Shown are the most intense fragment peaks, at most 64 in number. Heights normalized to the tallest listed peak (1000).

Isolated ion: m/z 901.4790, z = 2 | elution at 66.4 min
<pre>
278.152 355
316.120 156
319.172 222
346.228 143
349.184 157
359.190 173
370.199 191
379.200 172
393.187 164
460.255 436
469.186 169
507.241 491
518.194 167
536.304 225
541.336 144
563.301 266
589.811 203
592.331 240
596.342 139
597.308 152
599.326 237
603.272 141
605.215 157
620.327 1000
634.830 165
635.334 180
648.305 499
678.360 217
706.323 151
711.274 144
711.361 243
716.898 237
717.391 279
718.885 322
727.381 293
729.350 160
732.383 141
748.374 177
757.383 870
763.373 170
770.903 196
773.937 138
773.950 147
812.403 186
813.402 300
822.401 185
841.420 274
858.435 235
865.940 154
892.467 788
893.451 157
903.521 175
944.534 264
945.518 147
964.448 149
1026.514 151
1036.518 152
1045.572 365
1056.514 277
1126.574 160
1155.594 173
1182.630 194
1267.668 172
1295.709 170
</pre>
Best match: C(+39.99)IIHLHTPAVAAVSAMK
Chance of being right: 70%
Observed mass: 1800.943 Da
Marked peaks: 620.327 [b5]; 757.383 [b6]; 892.467 [precursor-H2O²⁺]; 507.241 [b4]; 1045.572 [y11]; 278.152 [y2]; 727.381 [b14²⁺]; 563.301 [b10²⁺]; 944.534 [y10]; 592.331 [a5]; 716.898 [y14²⁺]; 858.435 [b7]; 589.811 [b11-H2O²⁺]; 1182.630 [y12]; 1267.668 [b12]; 1295.709 [y13]; 349.184 [y3]; 1026.514 [b9]

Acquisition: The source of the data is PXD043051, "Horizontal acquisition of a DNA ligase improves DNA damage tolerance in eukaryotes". The sample was prepared from Adineta vaga. Sample conditions: material: whole animal soluble protein extract. Proteolysis was carried out with trypsin. The instrument was timsTOF Pro.